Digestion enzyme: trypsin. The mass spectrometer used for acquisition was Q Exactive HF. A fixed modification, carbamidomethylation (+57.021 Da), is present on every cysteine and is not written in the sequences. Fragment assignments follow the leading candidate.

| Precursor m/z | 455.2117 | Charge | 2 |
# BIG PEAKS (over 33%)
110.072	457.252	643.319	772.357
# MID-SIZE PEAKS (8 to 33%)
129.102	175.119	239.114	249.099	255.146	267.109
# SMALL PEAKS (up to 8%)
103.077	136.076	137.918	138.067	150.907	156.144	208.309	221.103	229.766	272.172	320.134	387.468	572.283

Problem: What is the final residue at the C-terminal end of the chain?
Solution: Arginine [R].

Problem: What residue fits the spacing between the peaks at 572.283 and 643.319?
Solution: The spacing of 71.036 matches alanine (A), whose residue mass is 71.037.

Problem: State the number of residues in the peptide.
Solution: 8 residues in total.

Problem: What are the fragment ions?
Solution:
  175.12 y1 +R
  272.17 y2 +P
  457.25 y4 +AN
  572.28 y5 +D
  643.32 y6 +A
  772.36 y7 +E
  267.11 b2 +HE
  255.15 y2-NH3
  249.10 b2-H2O
  320.13 b3-H2O
  239.11 a2
  110.07 Imm-H

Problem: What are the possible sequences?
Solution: HEADANPR
Probability correct: 99%
Not ruled out: none in contention

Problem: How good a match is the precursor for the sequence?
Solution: A theoretical m/z of 455.2123 puts the error at -1.3 ppm.